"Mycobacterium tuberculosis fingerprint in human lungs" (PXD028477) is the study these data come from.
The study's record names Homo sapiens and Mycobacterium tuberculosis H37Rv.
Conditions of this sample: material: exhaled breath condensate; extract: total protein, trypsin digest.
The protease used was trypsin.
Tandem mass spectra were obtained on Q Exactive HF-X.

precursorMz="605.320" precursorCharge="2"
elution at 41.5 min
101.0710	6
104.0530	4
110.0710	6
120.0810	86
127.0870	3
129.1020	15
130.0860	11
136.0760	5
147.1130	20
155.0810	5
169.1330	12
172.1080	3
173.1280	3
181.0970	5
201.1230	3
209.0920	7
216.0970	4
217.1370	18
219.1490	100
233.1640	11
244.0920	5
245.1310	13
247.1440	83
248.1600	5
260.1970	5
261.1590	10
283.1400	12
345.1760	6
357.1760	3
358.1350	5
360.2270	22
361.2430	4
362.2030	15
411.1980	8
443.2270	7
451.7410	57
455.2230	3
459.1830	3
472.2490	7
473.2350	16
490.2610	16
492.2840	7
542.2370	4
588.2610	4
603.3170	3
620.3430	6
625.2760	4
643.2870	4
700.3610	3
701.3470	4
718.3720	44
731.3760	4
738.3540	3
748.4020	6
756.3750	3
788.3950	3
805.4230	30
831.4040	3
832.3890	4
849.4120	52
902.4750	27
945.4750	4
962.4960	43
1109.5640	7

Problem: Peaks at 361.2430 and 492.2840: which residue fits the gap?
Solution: Observed difference: 131.0410. Matching residue: methionine (M). Residue mass: 131.0405.

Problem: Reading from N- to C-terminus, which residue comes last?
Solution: Lysine (K).

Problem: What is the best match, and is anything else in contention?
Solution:
1. (pyro)-QPVPGQQMTLK - secure, 99%

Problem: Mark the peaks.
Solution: 147.1130 (y1), 260.1970 (y2), 361.2430 (y3), 492.2840 (y4), 620.3430 (y5), 748.4020 (y6), 805.4230 (y7), 902.4750 (y8), 451.7410 (y8^2), 209.0920 (b2), 129.1020 (y1-H2O), 130.0860 (y1-NH3), 603.3170 (y5-NH3), 731.3760 (y6-NH3), 788.3950 (y7-NH3), 443.2270 (y8-NH3^2), 181.0970 (a2), 283.1400 (internal PGQ), 411.1980 (internal PGQQ), 542.2370 (internal PGQQM), 643.2870 (internal PGQQMT), 101.0710 (imm(Q)), 104.0530 (imm(M))

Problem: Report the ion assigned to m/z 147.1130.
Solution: The peak at m/z 147.1130 is assigned to y1, which represents the last residue (K), charge 1+.